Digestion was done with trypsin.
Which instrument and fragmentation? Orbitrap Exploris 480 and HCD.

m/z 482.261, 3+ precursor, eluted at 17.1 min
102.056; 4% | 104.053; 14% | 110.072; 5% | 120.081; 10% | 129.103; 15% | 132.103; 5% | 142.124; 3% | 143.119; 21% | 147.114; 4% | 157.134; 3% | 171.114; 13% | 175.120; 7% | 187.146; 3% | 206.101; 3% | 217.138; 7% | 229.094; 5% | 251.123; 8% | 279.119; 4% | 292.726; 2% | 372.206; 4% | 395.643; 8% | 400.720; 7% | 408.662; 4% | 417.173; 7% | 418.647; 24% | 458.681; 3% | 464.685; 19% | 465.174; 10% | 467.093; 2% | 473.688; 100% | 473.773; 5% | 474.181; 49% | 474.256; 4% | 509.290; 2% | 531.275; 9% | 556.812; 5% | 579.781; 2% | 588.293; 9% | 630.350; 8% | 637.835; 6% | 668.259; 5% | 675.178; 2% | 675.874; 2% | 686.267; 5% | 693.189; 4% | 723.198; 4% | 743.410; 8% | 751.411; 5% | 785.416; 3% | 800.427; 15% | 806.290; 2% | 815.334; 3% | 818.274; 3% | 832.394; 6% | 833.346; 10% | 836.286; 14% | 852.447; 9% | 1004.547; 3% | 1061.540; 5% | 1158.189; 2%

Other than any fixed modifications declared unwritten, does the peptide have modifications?
No modification to report.

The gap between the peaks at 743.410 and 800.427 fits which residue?
The spacing comes out at 57.017. That corresponds to glycine (G), residue mass 57.021.

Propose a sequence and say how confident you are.
AVVNGGFGPEDVKR
Conf.: 99%

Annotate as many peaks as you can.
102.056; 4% imm(E) | 104.053; 14% ? | 110.072; 5% ? | 120.081; 10% imm(F) | 129.103; 15% ? | 132.103; 5% ? | 142.124; 3% ? | 143.119; 21% a2 | 147.114; 4% ? | 157.134; 3% ? | 171.114; 13% b2 | 175.120; 7% y1 | 187.146; 3% ? | 206.101; 3% ? | 217.138; 7% ? | 229.094; 5% int(NGG) | 251.123; 8% ? | 279.119; 4% ? | 292.726; 2% ? | 372.206; 4% y6 2+ | 395.643; 8% ? | 400.720; 7% y7 2+ | 408.662; 4% ? | 417.173; 7% ? | 418.647; 24% ? | 458.681; 3% ? | 464.685; 19% ? | 465.174; 10% ? | 467.093; 2% ? | 473.688; 100% ? | 473.773; 5% ? | 474.181; 49% ? | 474.256; 4% y8 2+ | 509.290; 2% ? | 531.275; 9% y10 2+ | 556.812; 5% ? | 579.781; 2% y11-NH3 2+ | 588.293; 9% y11 2+ | 630.350; 8% ? | 637.835; 6% y12 2+ | 668.259; 5% ? | 675.178; 2% ? | 675.874; 2% ? | 686.267; 5% ? | 693.189; 4% ? | 723.198; 4% ? | 743.410; 8% y6 | 751.411; 5% ? | 785.416; 3% ? | 800.427; 15% y7 | 806.290; 2% ? | 815.334; 3% ? | 818.274; 3% ? | 832.394; 6% ? | 833.346; 10% ? | 836.286; 14% ? | 852.447; 9% ? | 1004.547; 3% ? | 1061.540; 5% y10 | 1158.189; 2% ?

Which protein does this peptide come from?
Molybdopterin oxidoreductase (C3Y92_08225, A0A4P6HJE4, Solidesulfovibrio carbinolicus), residues 290 to 303.